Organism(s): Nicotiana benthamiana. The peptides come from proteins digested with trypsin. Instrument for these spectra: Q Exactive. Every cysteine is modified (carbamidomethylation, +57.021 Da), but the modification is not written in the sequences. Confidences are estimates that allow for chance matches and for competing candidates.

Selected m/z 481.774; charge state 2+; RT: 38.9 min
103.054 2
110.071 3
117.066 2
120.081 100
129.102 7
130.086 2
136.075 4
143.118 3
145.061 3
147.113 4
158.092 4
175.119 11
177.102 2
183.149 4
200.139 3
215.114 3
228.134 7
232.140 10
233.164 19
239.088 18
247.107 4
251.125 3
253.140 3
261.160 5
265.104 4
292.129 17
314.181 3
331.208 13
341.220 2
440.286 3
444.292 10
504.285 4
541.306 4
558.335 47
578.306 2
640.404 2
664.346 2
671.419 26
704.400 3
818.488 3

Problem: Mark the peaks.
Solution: y(1) +R 175.119; y(2) +G 232.140; y(3) +V 331.208; y(4) +L 444.292; y(5) +N 558.335; y(6) +I 671.419; y(7) +F 818.488; b(2) +SG 145.061; b(3) +F 292.129; y(1)-NH3 158.092; y(2)-NH3 215.114; y(3)-NH3 314.181; y(5)-NH3 541.306; a(2) 117.066; internal IN-CO 200.139; internal IN 228.134; internal FI-CO 233.164; internal FI 261.160; internal INL 341.220; internal INLV 440.286; imm F 120.081

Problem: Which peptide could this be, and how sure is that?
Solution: SGFINLVGR (0.99)

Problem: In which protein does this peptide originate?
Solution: UTP--glucose-1-phosphate uridylyltransferase (LOC104220544, A0A1U7VPA2, Nicotiana sylvestris), residues 33 to 41 (not unique: other genes encoding it, 2).

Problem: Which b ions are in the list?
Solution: b2 and b3.

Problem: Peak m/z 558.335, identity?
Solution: The peak at m/z 558.335 is the ion y(5), which here means the last 5 residues (NLVGR), charge 1+.

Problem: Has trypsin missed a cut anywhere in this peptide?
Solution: No missed sites.